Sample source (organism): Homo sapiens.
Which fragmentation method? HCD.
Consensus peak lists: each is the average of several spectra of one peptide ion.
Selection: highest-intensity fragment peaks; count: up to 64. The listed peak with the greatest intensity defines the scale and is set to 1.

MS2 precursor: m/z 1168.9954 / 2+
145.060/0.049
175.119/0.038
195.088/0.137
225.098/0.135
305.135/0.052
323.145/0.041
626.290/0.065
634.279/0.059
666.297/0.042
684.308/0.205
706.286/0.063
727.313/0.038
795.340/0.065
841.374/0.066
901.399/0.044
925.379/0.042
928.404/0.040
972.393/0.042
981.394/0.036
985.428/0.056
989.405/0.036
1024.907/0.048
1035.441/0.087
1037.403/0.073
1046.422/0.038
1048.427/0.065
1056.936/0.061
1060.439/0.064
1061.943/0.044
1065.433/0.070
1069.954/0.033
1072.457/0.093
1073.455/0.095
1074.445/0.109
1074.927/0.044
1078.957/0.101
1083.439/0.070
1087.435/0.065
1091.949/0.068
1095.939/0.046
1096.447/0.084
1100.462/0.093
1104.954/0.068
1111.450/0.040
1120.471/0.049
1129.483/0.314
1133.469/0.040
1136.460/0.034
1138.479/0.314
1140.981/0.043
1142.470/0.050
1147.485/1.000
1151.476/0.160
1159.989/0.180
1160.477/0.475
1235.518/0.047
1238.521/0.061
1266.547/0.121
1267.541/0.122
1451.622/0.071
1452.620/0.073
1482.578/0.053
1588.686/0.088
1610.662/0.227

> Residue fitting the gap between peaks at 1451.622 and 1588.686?
They sit 137.064 apart, and that matches histidine (H) (residue mass 137.059).

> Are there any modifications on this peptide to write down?
Negative.

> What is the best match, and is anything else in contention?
{"GASSGQSSSHGQHGSGSSQSSGYGR": "99%"}

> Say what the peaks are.
y1 = 175.119 | int. HGQ = 323.145 | y6 = 626.290 | y8 = 841.374 | y19++ = 925.379 | y9 = 928.404 | y10 = 985.428 | y20++ = 989.405 | y11 = 1072.457 | b24-NH3++ = 1073.455 | y23-H2O++ = 1095.939 | y23-NH3++ = 1096.447 | y23++ = 1104.954 | y12-H2O = 1111.450 | y12 = 1129.483 | parent-H2O++ = 1159.989 | parent-NH3++ = 1160.477 | y13 = 1266.547 | y13 isotope = 1267.541 | y15 = 1451.622 | y15 isotope = 1452.620 | y16 = 1588.686

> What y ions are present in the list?
y1, y6, y8, y9, y10, y11, y12, y13, y15, y16, y19, y20 and y23.

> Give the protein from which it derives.
Hornerin (HRNR, Q86YZ3), residues 1093 to 1117.